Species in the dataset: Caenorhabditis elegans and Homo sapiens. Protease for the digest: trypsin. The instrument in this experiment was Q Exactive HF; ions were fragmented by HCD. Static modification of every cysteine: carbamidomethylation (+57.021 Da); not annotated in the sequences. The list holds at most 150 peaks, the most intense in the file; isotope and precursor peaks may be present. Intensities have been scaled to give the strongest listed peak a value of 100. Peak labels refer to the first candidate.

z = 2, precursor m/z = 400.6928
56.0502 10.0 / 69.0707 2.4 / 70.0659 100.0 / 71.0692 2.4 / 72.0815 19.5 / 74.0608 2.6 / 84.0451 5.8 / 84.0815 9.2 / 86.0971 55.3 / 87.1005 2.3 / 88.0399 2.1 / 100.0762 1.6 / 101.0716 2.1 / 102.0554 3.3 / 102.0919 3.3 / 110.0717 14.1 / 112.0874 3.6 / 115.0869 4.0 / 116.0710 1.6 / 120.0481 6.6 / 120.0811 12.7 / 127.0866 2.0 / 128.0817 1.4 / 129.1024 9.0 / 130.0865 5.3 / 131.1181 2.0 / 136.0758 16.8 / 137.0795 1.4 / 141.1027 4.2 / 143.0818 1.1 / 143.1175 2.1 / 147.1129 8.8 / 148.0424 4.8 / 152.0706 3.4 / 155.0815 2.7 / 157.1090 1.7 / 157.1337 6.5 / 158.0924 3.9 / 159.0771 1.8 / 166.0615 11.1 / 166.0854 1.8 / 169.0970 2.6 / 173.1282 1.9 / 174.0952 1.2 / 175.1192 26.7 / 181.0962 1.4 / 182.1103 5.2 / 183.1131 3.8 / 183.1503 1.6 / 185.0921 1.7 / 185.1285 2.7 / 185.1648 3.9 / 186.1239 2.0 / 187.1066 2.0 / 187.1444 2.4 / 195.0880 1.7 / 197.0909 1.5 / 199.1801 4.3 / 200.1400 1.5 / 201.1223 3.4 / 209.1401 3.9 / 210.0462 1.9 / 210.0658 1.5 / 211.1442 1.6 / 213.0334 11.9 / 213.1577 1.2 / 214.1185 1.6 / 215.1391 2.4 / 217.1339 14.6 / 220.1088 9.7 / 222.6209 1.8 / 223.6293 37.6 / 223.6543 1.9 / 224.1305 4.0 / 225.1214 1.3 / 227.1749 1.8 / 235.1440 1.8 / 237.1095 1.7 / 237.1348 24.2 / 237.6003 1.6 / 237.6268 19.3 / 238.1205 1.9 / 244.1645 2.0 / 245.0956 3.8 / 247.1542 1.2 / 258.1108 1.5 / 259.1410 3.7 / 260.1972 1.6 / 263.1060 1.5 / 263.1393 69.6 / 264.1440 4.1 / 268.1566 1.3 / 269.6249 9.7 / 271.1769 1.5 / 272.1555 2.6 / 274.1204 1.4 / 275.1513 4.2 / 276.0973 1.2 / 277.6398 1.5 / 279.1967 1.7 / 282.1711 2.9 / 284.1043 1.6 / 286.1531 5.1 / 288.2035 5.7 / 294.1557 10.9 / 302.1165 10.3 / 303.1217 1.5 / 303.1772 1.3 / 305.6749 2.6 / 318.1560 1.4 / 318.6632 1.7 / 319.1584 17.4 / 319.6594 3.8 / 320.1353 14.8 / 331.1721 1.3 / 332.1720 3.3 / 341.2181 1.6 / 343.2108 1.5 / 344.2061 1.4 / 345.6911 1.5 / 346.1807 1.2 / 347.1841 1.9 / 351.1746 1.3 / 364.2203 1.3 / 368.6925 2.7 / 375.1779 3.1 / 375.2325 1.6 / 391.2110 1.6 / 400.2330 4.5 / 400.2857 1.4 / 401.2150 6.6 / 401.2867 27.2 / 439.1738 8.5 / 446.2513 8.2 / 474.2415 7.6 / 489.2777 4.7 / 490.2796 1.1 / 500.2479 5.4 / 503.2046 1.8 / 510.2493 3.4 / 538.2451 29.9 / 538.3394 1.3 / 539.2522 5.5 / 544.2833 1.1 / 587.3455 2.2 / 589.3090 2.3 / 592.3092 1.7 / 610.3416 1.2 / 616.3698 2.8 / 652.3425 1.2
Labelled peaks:
166.0854 → y1 +F
263.1393 → y2 +P
237.1348 → b2 +VH
294.1557 → b3 +G
391.2110 → b4 +P
538.2451 → b5 +M[Oxidation]
269.6249 → b5++
318.1560 → b6++ +P
500.2479 → y5-CH4SO
209.1401 → a2
510.2493 → a5
368.6925 → parent-CH4SO++
302.1165 → internal GPM[Oxidation]
439.1738 → internal HGPM[Oxidation]
70.0659 → immonium P
72.0815 → immonium V
110.0717 → immonium H
120.0811 → immonium F
71.0692 → immonium P isotope
264.1440 → y2 isotope
303.1217 → internal GPM[Oxidation] isotope
539.2522 → b5 isotope
Best hit: VHGPM[Oxidation]PF
Reliability: 80%
Competing matches: -
Precursor neutral mass: 799.371 Da